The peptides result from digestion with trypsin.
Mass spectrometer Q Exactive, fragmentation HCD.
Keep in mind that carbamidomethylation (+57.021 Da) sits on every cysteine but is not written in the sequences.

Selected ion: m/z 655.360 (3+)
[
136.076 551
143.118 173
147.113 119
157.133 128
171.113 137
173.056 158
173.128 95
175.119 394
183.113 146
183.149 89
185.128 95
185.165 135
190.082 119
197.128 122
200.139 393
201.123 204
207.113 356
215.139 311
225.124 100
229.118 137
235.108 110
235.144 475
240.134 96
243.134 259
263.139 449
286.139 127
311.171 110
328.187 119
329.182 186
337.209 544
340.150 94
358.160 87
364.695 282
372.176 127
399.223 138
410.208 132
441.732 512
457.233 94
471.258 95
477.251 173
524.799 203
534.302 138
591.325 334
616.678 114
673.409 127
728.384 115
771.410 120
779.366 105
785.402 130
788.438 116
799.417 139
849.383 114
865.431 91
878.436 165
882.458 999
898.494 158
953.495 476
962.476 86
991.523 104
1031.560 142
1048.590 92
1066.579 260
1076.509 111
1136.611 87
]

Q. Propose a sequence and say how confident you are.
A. AKELEIN[+0.9840]VIAPGHGPVYR [95%]

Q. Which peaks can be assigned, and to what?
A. 175.119 -> y1, 534.302 -> y4, 591.325 -> y5, 728.384 -> y6, 364.695 -> y6^2+, 785.402 -> y7, 882.458 -> y8, 441.732 -> y8^2+, 953.495 -> y9, 477.251 -> y9^2+, 1066.579 -> y10, 200.139 -> b2, 329.182 -> b3, 799.417 -> b7, 898.494 -> b8, 865.431 -> y8-17, 183.113 -> b2-17, 311.171 -> b3-18, 157.133 -> int IA-28, 185.128 -> int IA, 197.128 -> int PV, 201.123 -> int IN[+0.9840]-28, 215.139 -> int EL-28, 225.124 -> int EL-18, 229.118 -> int IN[+0.9840], 235.144 -> int VY-28, 243.134 -> int EL, 263.139 -> int VY, 328.187 -> int IN[+0.9840]V, 340.150 -> int EIN[+0.9840]-18, 358.160 -> int EIN[+0.9840], 372.176 -> int ELE, 399.223 -> int N[+0.9840]VIA, 457.233 -> int EIN[+0.9840]V, 136.076 -> Y immonium